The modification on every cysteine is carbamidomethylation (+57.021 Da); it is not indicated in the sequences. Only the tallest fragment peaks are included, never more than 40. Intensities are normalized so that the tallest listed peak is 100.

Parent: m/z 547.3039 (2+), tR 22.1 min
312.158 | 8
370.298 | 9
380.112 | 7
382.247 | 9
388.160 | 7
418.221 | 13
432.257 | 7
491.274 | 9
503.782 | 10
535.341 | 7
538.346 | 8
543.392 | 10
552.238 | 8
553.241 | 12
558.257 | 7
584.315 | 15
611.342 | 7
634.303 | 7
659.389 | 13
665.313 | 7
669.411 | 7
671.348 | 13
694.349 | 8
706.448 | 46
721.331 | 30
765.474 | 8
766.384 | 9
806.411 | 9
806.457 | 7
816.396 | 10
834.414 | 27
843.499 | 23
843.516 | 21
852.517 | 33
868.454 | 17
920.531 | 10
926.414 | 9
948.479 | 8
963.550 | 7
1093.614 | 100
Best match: SYHYIGLLK
Assignment confidence: very strong, 99%
Modifications: none | Theoretical neutral mass: 1092.5968 Da | Residues the ladder does not order: I5-G6, L8-K9
What each peak is: 543.39: y5 | 706.45: y6 | 843.52: y7 | 503.78: y8++ | 388.16: b3 | 721.33: b6 | 834.41: b7 | 816.40: b7-H2O

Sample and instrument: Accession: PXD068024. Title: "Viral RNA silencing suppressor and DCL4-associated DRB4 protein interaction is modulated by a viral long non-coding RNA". Biological source: Nicotiana benthamiana. Experimental condition: material: leaf; treatment: TurboID-EYFP-p14 (bait); extract: streptavidin enrichment of biotinylated proteins; dose: 200 µM biotin; time: 40 h post-infiltration plus 6 h biotin; method: timsTOF Pro 2, DDA. Cleavage enzyme: trypsin.